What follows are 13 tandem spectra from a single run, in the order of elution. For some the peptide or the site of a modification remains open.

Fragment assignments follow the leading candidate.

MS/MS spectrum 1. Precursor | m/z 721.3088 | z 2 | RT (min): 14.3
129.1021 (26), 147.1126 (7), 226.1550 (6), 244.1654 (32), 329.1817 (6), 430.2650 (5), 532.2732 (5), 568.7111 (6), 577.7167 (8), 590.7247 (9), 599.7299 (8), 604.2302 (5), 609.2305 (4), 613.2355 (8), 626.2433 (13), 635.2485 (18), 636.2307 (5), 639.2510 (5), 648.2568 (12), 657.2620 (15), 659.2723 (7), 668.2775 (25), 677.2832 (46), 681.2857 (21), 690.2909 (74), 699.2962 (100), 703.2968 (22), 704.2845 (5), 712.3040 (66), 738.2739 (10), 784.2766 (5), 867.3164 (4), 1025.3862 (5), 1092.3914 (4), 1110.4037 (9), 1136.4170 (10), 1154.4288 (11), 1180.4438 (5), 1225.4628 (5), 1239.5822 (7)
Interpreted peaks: 712.30 precursor-H2O++, 244.17 y2, 129.10 y1-H2O, 657.26 y13++, 648.26 b13++, 590.72 b12-H2O++, 613.24 y12-NH3++, 599.73 b12++, 147.11 y1, 226.16 y2-H2O, 329.18 b3, 1225.46 y12-NH3, 1180.44 b12-H2O, 639.25 b13-H2O++
Peptide call: KAEGAGTEEEGTPK with a calcium ion in place of two protons (+37.947 Da) (unlocalised) (40%)

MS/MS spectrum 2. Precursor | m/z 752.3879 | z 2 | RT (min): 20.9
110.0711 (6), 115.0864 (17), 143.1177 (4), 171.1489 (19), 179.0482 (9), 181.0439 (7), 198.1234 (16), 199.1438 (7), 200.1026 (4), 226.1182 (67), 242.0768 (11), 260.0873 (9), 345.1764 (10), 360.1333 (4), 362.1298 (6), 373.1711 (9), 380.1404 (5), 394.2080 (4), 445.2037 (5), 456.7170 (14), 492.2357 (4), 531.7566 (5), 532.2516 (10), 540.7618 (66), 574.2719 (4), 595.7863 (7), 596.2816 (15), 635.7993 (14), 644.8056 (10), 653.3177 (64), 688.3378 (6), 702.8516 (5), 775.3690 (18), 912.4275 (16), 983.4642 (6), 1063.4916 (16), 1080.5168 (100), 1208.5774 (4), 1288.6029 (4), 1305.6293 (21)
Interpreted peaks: 1080.52 y10, 226.12 internal PQ, 540.76 y10++, 653.32 y12++, 1305.63 y12, 171.15 a2, 775.37 y7, 912.43 y8, 1063.49 y10-NH3, 198.12 internal PQ-CO, 596.28 y11-NH3++, 456.72 y8++, 532.25 y10-NH3++, 644.81 y12-NH3++, 595.79 y11-H2O++, 199.14 b2, 983.46 y9, 110.07 Imm-H, 688.34 y6, 531.76 y10-H2O++, 702.85 y13++, 445.20 y4, 394.21 internal PQPA, 1208.58 y11, 1288.60 y12-NH3, 492.24 y9++
Peptide call: VVPQPAHSSRPSQN (99%)

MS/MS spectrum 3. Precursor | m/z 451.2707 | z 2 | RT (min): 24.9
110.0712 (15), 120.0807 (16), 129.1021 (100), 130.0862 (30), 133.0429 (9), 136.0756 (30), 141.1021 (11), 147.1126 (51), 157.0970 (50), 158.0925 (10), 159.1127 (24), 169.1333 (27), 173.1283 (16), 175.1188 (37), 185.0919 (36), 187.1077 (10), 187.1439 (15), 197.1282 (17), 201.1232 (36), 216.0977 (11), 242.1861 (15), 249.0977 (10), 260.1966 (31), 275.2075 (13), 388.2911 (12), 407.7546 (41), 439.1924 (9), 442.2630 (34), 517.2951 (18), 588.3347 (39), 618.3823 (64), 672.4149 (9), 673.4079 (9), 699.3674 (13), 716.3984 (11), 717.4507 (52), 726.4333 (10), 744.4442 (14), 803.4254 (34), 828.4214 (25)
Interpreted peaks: 129.10 y1-H2O, 618.38 y5, 717.45 y6, 147.11 y1, 157.10 a2, 407.75 y7++, 185.09 b2, 442.26 precursor-H2O++, 130.09 y1-NH3, 275.21 y2, 388.29 y3
Peptide call: SPVTELKK (99%)

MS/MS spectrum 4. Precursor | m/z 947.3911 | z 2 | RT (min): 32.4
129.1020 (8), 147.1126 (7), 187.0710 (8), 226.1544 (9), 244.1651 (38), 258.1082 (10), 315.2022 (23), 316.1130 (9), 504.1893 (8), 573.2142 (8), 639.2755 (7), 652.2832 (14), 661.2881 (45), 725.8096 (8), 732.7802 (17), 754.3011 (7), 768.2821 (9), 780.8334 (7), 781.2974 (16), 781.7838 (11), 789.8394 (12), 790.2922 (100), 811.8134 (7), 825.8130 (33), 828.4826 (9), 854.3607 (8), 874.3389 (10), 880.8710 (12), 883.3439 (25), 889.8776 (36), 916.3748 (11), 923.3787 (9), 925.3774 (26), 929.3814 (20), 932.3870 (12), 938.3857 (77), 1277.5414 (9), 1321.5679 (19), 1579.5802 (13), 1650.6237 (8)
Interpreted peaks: no assignments
Peptide call: unidentified

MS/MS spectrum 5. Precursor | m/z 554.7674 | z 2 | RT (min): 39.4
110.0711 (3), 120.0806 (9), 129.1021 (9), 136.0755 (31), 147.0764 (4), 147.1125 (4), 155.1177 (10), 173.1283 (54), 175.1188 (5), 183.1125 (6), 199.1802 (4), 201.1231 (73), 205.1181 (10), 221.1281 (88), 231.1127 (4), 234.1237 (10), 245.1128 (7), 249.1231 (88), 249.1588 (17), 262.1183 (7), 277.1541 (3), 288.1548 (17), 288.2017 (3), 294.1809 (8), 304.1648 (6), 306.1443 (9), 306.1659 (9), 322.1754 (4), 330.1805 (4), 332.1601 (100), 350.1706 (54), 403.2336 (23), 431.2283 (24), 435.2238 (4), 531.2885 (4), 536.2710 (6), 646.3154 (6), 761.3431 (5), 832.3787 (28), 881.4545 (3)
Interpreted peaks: 136.08 Imm-Y, 832.38 y7, 249.16 a2, 646.32 y5, 761.34 y6, 175.12 y1, 531.29 y4, 330.18 b3-H2O, 277.15 b2, 288.20 y2
Peptide call: YIADDNEIR (90%)

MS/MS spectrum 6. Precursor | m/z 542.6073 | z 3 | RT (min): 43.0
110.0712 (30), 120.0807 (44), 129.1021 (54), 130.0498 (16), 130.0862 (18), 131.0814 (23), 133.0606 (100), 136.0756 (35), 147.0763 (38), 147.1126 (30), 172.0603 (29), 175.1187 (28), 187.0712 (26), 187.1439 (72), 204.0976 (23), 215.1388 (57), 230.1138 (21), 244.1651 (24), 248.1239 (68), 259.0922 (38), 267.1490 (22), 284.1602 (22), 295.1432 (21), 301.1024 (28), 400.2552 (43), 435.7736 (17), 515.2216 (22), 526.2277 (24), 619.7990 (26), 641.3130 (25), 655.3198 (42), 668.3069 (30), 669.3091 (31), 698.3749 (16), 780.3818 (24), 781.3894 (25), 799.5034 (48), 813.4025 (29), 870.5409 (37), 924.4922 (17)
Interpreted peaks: 133.06 y1, 655.32 b12++, 813.40 precursor++, 187.07 y2-NH3, 619.80 b11++, 204.10 y2, 515.22 b4, 924.49 b8
Peptide call: RNEDKPIAPC(+57.02)GAIAN (90%)

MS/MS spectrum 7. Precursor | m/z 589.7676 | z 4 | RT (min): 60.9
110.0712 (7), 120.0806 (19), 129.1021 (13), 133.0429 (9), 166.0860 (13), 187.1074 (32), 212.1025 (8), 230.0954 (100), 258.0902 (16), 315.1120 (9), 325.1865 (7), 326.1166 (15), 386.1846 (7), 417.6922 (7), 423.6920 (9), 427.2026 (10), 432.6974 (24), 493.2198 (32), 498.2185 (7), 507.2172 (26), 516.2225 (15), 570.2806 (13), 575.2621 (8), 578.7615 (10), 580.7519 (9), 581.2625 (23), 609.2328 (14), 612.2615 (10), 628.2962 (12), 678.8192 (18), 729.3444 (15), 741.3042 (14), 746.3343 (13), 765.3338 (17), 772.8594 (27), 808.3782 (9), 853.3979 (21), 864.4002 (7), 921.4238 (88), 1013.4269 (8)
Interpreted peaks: 187.11 y2, 772.86 y15++, 678.82 y13++, 729.34 y14++, 741.30 b7, 628.30 y12++, 578.76 y11++, 612.26 b6, 808.38 y16++, 212.10 b2, 325.19 b3, 498.22 internal PLGDD
Peptide call: NPLGDDEASTTVSKTETSQVAPA plus a calcium ion in place of two protons (+37.947 Da), site not determined (40%)

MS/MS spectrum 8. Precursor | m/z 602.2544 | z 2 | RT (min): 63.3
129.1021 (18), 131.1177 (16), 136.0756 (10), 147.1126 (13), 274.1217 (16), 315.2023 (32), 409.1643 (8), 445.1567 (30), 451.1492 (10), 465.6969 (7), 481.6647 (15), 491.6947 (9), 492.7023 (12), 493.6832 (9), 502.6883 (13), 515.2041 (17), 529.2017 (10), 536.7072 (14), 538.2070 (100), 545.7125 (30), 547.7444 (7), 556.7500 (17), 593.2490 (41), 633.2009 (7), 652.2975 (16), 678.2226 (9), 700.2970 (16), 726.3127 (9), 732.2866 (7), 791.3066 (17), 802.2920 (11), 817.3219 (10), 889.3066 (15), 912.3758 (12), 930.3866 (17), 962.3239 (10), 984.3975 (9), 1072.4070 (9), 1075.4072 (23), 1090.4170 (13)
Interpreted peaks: 593.25 precursor-H2O++, 315.20 y3, 545.71 y9++, 129.10 y1-H2O, 930.39 y8, 274.12 b2, 652.30 y6, 889.31 b7, 536.71 y9-H2O++, 1090.42 y9, 147.11 y1, 912.38 y8-H2O, 451.15 y4-NH3, 136.08 Imm-Y, 1072.41 y9-H2O, 465.70 y8++
Peptide call: IC(+57.02)YDALDPAK plus a calcium ion in place of two protons (+37.947 Da), site not determined (90%)

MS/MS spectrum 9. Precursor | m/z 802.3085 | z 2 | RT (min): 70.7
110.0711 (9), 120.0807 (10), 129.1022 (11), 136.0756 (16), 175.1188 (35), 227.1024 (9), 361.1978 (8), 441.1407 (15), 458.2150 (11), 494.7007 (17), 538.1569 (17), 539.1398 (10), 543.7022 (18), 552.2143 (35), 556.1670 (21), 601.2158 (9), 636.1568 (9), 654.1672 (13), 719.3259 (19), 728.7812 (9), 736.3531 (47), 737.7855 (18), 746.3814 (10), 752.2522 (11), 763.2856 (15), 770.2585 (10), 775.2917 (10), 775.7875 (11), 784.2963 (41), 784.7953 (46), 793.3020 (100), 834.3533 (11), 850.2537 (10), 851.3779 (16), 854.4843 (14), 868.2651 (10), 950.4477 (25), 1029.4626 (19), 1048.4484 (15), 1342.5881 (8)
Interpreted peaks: 793.30 precursor-H2O++, 736.35 y5, 175.12 y1, 950.45 y7, 719.33 y5-NH3, 737.79 y12++, 851.38 y6, 1048.45 y8-NH3, 654.17 b6, 834.35 y6-NH3, 458.22 y3-NH3, 120.08 Imm-F, 539.14 b5, 868.27 b8, 850.25 b8-H2O, 601.22 y9-NH3++, 636.16 b6-H2O, 728.78 y12-H2O++, 361.20 y2
Peptide call: EGQADDVDNFNWR plus a calcium ion in place of two protons (+37.947 Da), site not determined (90%)

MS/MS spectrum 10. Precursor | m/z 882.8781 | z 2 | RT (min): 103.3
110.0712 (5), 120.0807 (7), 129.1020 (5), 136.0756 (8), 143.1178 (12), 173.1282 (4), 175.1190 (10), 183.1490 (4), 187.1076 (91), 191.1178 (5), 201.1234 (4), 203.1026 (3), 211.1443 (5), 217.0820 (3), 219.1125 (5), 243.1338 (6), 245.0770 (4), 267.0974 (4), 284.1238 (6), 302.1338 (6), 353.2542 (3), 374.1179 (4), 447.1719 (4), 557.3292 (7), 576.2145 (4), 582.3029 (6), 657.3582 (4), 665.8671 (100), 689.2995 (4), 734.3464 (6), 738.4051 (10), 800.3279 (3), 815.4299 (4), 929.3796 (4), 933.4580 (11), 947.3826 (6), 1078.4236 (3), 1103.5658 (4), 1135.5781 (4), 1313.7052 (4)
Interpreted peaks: 187.11 y2, 947.38 b8, 284.12 y3-NH3, 576.21 b5, 689.30 b6, 374.12 internal DEE, 447.17 b4, 929.38 b8-H2O, 203.10 b2, 1078.42 b9, 800.33 b7-H2O
Peptide call: TTDEELEEMLESGNPA (90%)

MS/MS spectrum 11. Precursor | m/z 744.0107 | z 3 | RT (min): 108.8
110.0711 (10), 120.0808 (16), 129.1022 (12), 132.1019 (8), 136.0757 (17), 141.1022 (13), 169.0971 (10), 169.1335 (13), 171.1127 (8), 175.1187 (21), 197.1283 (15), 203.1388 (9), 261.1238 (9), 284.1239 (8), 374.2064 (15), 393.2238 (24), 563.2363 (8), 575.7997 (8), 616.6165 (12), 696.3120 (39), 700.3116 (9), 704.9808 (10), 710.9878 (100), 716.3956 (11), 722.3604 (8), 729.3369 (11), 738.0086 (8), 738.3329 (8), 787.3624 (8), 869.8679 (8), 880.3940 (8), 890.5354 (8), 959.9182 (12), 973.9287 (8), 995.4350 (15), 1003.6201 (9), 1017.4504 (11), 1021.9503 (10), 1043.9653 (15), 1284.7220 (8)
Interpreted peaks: 710.99 y19+++, 393.22 y3, 175.12 y1, 136.08 Imm-Y, 120.08 Imm-F, 197.13 b2, 169.13 a2, 1017.45 y18++, 738.33 precursor-NH3+++, 284.12 internal PAD, 575.80 y10++, 738.01 precursor-H2O+++
Peptide call: VPADTEVVC(+57.02)APPTAYIDFAR with a calcium ion in place of two protons (+37.947 Da) (unlocalised) (40%)

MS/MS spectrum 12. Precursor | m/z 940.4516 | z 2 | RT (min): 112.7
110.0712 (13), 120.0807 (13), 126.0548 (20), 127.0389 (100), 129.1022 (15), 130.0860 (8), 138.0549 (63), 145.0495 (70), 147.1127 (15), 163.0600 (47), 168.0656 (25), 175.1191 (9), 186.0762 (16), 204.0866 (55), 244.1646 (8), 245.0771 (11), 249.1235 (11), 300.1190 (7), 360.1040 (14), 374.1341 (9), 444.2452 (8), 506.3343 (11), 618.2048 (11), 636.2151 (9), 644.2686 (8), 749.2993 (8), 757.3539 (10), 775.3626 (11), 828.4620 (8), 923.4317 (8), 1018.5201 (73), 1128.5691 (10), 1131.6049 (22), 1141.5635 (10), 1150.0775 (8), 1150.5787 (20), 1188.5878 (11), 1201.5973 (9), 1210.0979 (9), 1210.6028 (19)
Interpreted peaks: 1018.52 y10, 1131.60 y11, 147.11 y1, 129.10 y1-H2O, 360.10 internal DED, 120.08 Imm-F, 618.20 b5-H2O, 249.12 a2, 636.22 b5, 374.13 b3-H2O, 130.09 y1-NH3, 244.16 y2, 749.30 b6, 300.12 internal PSD
Peptide call: EFDEDILPSDFGGTLPK (90%)

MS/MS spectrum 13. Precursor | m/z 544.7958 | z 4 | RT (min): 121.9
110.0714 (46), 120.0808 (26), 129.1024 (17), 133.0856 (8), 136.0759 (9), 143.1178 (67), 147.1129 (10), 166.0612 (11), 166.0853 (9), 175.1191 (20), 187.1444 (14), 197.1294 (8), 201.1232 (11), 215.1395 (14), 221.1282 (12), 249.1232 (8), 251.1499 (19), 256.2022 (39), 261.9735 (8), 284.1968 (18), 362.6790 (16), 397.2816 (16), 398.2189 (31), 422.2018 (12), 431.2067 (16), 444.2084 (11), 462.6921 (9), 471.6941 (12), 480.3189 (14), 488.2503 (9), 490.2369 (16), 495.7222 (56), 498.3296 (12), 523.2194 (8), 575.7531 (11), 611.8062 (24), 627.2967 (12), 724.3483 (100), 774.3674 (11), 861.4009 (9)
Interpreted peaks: 724.35 y7, 143.12 a1, 110.07 Imm-H, 256.20 a2, 398.22 internal FLH, 120.08 Imm-F, 611.81 y11++, 175.12 y1, 251.15 internal LH, 284.20 b2, 490.24 y5, 397.28 b3, 362.68 y7++, 431.21 y8++, 480.32 b4-H2O, 215.14 internal LT, 187.14 internal LT-CO, 422.20 y8-H2O++, 627.30 y6, 221.13 internal TF-CO, 498.33 b4, 774.37 y14-H2O++, 861.40 y8, 249.12 internal TF, 197.13 internal LT-H2O
Peptide call: (+57.02)-IILTLDDITFLHPHGGNSR (70%)

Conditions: Origin (species): Bos taurus. Conditions of this sample: material: rod outer segment membranes. Protein digestion was performed with trypsin. The measurements used Orbitrap Exploris 480 as the mass spectrometer and HCD for fragmentation.